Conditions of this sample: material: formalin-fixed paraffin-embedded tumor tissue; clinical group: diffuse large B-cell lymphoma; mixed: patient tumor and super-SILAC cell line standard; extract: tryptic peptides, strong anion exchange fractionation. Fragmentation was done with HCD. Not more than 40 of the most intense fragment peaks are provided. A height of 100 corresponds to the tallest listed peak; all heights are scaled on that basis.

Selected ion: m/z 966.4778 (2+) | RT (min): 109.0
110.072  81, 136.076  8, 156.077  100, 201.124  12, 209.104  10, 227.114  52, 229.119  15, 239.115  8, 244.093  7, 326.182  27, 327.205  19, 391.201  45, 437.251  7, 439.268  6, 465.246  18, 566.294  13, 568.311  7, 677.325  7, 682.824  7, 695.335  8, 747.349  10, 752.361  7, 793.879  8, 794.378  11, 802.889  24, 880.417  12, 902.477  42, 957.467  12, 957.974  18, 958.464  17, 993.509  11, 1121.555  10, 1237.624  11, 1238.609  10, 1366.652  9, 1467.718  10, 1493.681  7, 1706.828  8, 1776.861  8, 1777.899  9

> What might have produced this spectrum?
1. DLVHTEGQLQNEEIVAH (prob. 99%)

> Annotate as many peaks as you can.
immonium H 110.072; y1 156.077; a2 201.124; y2-18 209.104; y2 227.114; b2 229.119; internal HT 239.115; internal NE 244.093; y3 326.182; a4 437.251; y4 439.268; b4 465.246; b5 566.294; y5 568.311; b6-18 677.325; b12^2 682.824; b6 695.335; b13^2 747.349; b7 752.361; y14-18^2 793.879; y7-17 794.378; y14^2 802.889; b8 880.417; parent-18^2 957.467; parent-17^2 957.974; b9 993.509; b10 1121.555; y11 1237.624; y12 1366.652; y13 1467.718; b13 1493.681; b16 1776.861